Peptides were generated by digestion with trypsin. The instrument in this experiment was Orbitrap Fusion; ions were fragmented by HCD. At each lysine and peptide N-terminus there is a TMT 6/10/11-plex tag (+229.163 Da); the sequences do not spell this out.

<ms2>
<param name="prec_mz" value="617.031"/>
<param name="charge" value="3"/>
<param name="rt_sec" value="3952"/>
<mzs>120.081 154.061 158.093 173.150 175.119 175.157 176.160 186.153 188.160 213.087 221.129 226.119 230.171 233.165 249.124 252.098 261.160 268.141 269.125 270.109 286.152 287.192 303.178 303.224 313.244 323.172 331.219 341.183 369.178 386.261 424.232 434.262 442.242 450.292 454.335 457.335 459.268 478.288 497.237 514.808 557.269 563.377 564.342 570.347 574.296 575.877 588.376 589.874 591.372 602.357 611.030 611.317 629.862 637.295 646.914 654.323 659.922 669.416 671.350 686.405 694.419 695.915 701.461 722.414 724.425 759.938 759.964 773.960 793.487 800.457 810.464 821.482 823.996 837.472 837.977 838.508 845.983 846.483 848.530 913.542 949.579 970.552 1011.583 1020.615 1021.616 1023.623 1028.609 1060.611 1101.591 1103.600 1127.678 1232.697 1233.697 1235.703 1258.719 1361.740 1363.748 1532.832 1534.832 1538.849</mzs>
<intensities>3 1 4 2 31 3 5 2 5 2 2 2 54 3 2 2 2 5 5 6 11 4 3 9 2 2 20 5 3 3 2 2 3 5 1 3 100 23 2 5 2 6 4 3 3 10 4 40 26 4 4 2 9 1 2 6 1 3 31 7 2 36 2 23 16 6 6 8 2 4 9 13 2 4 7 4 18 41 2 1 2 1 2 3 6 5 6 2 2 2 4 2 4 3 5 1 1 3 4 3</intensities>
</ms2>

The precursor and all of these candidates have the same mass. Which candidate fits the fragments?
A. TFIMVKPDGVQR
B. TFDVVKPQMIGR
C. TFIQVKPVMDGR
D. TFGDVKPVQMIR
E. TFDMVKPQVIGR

A - TFIMVKPDGVQR.

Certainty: firm
Assigned peaks: y4 (459.27), intact tag (230.17), b6++ (589.87), b8++ (695.92), y6 (671.35), y1 (175.12), b3 (591.37), b4 (722.41), b2 (478.29), b1 (331.22), b9++ (724.43), b5 (821.48), y2-NH3 (286.15), y9++ (629.86), a1 (303.22), b10++ (773.96), y10++ (686.41), a3 (563.38), PDG internal (270.11), y11++ (759.94), y7 (1028.61), y6-NH3 (654.32), y7++ (514.81), a2 (450.29), y9 (1258.72), y8++ (564.34), MVK internal (588.38), y8 (1127.68), y1-NH3 (158.09), prec-H2O+++ (611.03), y4-NH3 (442.24), KPD internal (570.35), FI-CO internal (233.17), imm(F) (120.08), y2 (303.18), PDGV internal (369.18), y5 (574.30), VKPD internal (669.42), VK internal (457.34), y5-NH3 (557.27), FI internal (261.16), PD internal (213.09), IMVK internal (701.46), PDGVQ internal (497.24), a5 (793.49), a4 (694.42), y7-NH3 (1011.58)